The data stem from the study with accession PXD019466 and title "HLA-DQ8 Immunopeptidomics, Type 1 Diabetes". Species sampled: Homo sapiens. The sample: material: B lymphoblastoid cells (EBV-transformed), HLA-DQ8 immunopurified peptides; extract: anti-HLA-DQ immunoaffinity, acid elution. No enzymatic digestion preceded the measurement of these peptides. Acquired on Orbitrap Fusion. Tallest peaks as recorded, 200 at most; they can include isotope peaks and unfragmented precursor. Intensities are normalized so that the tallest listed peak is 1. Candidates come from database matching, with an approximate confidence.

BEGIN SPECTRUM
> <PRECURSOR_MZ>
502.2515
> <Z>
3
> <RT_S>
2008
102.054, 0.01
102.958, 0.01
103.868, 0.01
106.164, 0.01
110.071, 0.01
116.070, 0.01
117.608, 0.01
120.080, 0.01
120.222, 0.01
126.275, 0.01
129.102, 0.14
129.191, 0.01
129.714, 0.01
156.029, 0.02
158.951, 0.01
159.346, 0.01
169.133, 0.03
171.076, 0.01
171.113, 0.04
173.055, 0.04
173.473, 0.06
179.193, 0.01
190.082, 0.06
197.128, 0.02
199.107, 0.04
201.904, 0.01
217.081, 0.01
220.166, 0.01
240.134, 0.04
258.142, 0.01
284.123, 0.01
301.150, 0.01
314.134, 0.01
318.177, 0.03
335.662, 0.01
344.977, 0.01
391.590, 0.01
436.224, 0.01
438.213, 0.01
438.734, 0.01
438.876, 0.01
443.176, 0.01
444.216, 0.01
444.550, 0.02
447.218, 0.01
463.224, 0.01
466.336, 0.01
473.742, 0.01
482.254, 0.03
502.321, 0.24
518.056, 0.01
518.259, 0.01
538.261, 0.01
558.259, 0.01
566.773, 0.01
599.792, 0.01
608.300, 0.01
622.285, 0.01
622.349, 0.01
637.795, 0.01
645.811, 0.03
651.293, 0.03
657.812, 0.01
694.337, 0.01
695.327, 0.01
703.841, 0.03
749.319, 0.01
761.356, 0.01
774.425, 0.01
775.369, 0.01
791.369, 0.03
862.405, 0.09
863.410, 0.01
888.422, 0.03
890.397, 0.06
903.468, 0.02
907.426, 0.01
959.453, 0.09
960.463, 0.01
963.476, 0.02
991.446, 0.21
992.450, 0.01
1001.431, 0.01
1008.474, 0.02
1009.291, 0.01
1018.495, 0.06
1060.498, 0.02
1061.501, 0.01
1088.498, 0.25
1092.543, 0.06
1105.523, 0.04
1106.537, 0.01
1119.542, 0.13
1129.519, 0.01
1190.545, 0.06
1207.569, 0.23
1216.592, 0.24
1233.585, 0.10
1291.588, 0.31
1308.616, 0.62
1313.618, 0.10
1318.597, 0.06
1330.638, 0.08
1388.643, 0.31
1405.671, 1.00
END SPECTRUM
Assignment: VPTDEARAFAEKNG
P(correct): 99%
Also possible: none close
PTMs: none; Formula: C64H101N19O23; Mass error: +0.6 ppm; Share of listed intensity explained: 54%; Bond coverage: 9 of 13; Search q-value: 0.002; Source protein: Ras-related protein Rab-11A (RAB11A, P62491); Residues: 134-147; Organism: Homo sapiens; Neutral mass: 1503.733 Da; Order not fixed by the main ion series: A6-F9, N13-G14
Peak assignments: 102.054: immonium E, 120.080: immonium F, 169.133: a2, 171.113: internal-PT-CO, 173.055: y2-NH3, 190.082: y2, 197.128: b2, 199.107: internal-PT, 217.081: internal-TD, 301.150: y3-NH3, 314.134: internal-PTD, 318.177: y3, 443.176: internal-PTDE, 447.218: y4, 473.742: y9-NH3^2, 482.254: y9^2, 518.259: y5, 538.261: y10-NH3^2, 645.811: y12-H2O^2, 694.337: y13-H2O^2, 1092.543: y10, 1190.545: y11-NH3, 1207.569: y11, 1291.588: y12-NH3, 1308.616: y12, 1388.643: y13-NH3, 1405.671: y13